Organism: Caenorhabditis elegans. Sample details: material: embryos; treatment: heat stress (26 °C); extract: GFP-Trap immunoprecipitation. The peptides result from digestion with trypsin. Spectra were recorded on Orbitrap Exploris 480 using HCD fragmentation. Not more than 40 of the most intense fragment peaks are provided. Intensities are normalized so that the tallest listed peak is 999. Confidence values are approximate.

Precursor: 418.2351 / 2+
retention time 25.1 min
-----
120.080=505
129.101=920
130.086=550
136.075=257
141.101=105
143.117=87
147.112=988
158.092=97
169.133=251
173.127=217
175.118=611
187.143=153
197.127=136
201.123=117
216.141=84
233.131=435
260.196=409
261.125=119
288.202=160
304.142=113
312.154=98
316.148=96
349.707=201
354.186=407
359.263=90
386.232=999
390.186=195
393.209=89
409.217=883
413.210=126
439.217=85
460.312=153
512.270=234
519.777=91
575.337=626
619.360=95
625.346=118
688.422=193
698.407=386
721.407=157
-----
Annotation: 147.112 [y_1 +K], 260.196 [y_2 +L], 359.263 [y_3 +V], 460.312 [y_4 +T], 575.337 [y_5 +D], 688.422 [y_6 +L], 261.125 [b_2 +M[Oxidation]L], 129.101 [y_1-H2O], 130.086 [y_1-NH3], 197.127 [b_2-CH4SO], 312.154 [b_3-CH4SO], 512.270 [b_5-CH4SO], 233.131 [a_2], 386.232 [prec-CH4SO^2], 316.148 [internal DTV]
Putative peptide: M[Oxidation]LDTVLK
Probability: 99%
Close rivals: n/a
Precursor mass error: +4.3 ppm; Backbone bonds with an ion: 6 of 6; Source protein: hydroxymethylglutaryl-CoA lyase (CELE_Y71G12B.10, Q95XN1); Residues: 204-210; Measured neutral mass: 834.456 Da; Order not fixed by the main ion series: none